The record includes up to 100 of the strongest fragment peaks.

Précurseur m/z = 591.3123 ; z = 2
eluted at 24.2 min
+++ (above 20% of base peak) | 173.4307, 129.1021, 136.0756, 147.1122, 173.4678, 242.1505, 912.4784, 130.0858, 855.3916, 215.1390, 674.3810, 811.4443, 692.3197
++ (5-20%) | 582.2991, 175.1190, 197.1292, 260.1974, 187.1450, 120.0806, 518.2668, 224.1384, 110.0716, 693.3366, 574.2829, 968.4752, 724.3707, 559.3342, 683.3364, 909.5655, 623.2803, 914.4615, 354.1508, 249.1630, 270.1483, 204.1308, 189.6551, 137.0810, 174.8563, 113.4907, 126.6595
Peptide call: (ac)-NLTHDTPTIK
How sure: very likely
PTMs: acetylation on the N-terminus
Elemental formula: C51H84N14O18
Error: +1.1 ppm
Share of listed intensity explained: 42%
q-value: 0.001
Protein's organism: Fusobacterium nucleatum
Neutral mass: 1180.610 Da
Assigned peaks: 110.07 = immonium H | 129.10 = y1-H2O | 130.09 = y1-NH3 | 147.11 = y1 | 242.15 = a2 | 260.20 = y2 | 270.15 = b2 | 354.15 = b6-NH3++ | 518.27 = b9++ | 559.33 = y5 | 582.30 = prec-H2O++ | 623.28 = b5 | 674.38 = y6 | 811.44 = y7 | 912.48 = y8

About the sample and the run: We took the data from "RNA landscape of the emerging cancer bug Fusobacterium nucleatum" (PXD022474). The sample analysed here came from Fusobacterium nucleatum subsp. nucleatum ATCC 23726. Experimental condition: strain: ATCC 23726. The protein sample was treated with trypsin for digestion. The instrument in this experiment was Orbitrap Fusion; ions were fragmented by HCD.